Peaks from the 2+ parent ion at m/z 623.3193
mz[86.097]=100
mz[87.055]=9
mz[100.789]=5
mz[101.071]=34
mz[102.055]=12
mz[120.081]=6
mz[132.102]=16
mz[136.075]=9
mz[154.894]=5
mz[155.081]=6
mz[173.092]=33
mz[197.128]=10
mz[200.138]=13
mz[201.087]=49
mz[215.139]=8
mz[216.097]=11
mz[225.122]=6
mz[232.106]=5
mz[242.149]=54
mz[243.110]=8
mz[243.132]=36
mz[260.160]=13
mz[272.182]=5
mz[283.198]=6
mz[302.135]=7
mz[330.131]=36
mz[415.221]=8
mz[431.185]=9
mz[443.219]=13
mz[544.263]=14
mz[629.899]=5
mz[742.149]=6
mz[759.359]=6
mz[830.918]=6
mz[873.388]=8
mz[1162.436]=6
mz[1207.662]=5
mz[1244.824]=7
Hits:
1. AEELTSQNIQL (prob. 99%)
Molecular formula: C52H88N14O21
Calculated mass: 1244.6248 Da
Cleavages seen: 8 of 10
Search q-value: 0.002
Protein's organism: Homo sapiens
Residues the ladder does not order: A1-E2, S6-Q7
Fragment annotation: Imm-L/I 86.097 | Imm-N 87.055 | Imm-Q 101.071 | Imm-E 102.055 | y1 132.102 | a2 173.092 | internal LT-H2O 197.128 | b2 201.087 | internal LT 215.139 | internal SQ 216.097 | y2-H2O 242.149 | internal QN 243.110 | y2-NH3 243.132 | y2 260.160 | a3 302.135 | b3 330.131 | a4 415.221 | b4 443.219 | b5 544.263 | b7 759.359 | b8 873.388

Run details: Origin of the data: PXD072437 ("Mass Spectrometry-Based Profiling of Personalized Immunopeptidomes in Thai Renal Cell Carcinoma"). Biological source: Homo sapiens. Experimental condition: material: kidney tumour tissue; clinical group: renal cell carcinoma; extract: HLA class I immunopeptides (W6/32 immunoprecipitation); fraction: 3. Digestion enzyme: none used. For these measurements the instrument was Q Exactive HF.